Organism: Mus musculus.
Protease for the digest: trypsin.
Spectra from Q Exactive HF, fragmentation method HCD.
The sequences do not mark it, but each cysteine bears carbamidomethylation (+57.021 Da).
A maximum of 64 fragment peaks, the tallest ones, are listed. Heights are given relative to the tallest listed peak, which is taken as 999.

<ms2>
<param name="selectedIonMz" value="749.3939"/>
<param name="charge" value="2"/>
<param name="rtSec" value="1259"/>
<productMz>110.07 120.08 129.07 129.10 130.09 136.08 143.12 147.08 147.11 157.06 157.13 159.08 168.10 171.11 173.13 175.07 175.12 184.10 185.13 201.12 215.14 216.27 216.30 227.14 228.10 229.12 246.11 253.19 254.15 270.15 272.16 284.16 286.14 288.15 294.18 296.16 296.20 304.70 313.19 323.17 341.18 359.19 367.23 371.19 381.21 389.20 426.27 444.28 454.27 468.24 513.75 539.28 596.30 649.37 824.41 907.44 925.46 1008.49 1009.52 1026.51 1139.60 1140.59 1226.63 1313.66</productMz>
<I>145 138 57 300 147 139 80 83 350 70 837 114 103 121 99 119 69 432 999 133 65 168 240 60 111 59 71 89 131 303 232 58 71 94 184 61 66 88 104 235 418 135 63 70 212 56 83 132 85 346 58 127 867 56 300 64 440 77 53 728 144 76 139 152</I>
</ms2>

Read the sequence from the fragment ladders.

Neutral precursor mass: 1496.773 Da, from m/z 749.3939 at charge 2+.

y series, reading in from the C-terminus, initial value water plus a proton (19.018):
y1 147.11: +128.09 = K
y2 294.18: +147.07 = F
y3 381.21: +87.03 = S
y4 468.24: +87.03 = S
y5 539.28: +71.04 = A
y6 596.30: +57.02 = G
y? 824.41: +228.11 = possibly D + L/I, or E + V, or M + P
y? 925.46: +101.05 = T
y? 1026.51: +101.05 = T
y? 1139.60: +113.09 = L/I
y? 1226.63: +87.03 = S
y? 1313.66: +87.03 = S
Remaining mass between the last y ion and MH+: 184.12 = possibly A + L/I

The b-ion series, read from the N-terminus, with a start of 1.007 (one proton):
b2 185.13: +184.12 = possibly A + L/I
b3 272.16: +87.03 = S
b4 359.19: +87.03 = S

What the steps support is [184.12]SSLTT[228.11]GASSFK; they leave the rest open. Each L may be isoleucine.

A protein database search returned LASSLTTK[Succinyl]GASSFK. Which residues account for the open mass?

184.12: LA, 184.121 by calculation
228.11: K[Succinyl], 228.111 by calculation
Calculated mass 1496.772 Da; observed 1496.773 Da.

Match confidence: 99%
Peaks accounted for:
147.11	y1+
294.18	y2+
381.21	y3+
468.24	y4+
539.28	y5+
596.30	y6+
824.41	y7+
925.46	y8+
1026.51	y9+
513.75	y9++
1139.60	y10+
1226.63	y11+
1313.66	y12+
185.13	b2+
272.16	b3+
359.19	b4+
129.10	y1-H2O+
130.09	y1-NH3+
1008.49	y9-H2O+
254.15	b3-H2O+
341.18	b4-H2O+
454.27	b5-H2O+
157.13	a2+
129.07	int GA
147.08	int SS-CO
157.06	int SS-H2O
159.08	int AS
173.13	int SL-CO
175.07	int SS
201.12	int SL
215.14	int LT
228.10	int ASS-H2O
246.11	int ASS
270.15	int SSL-H2O
286.14	int K[Succinyl]G
288.15	int SSL
389.20	int SSLT
120.08	Imm-F